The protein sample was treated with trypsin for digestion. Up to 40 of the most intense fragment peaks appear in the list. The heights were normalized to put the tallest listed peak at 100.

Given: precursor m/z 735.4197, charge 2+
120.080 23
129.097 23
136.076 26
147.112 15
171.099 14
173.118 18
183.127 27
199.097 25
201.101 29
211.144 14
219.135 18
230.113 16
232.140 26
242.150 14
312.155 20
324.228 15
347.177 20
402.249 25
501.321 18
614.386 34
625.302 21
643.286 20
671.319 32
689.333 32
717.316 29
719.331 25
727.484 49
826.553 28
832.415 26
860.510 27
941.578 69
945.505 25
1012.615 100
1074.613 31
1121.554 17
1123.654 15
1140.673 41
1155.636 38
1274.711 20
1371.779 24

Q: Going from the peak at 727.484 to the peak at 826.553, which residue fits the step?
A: A residue mass of 99.068, that of valine (V), matches the observed gap of 99.069.

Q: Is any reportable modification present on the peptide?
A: Modifications to report: none.

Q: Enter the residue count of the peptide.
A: Its length is 14 residues.

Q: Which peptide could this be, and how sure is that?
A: {"ESLQADVLLVAVGR": "99%"}

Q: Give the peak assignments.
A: 1012.615 y10; 941.578 y9; 727.484 y7; 1140.673 y11; 826.553 y8; 232.140 y2; 402.249 y4; 312.155 b3-H2O; 501.321 y5; 1123.654 y11-NH3

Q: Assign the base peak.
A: The signal at m/z 1012.615 corresponds to y10, namely the last 10 residues (ADVLLVAVGR), charge 1+.

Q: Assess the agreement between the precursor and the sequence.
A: Theoretical m/z 735.4197; mass error -0.1 ppm.

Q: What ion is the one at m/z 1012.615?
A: Peak at m/z 1012.615, assigned y10: the last 10 residues (ADVLLVAVGR), charge 1+.

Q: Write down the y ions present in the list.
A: y2, y4, y5, y7, y8, y9, y10 and y11.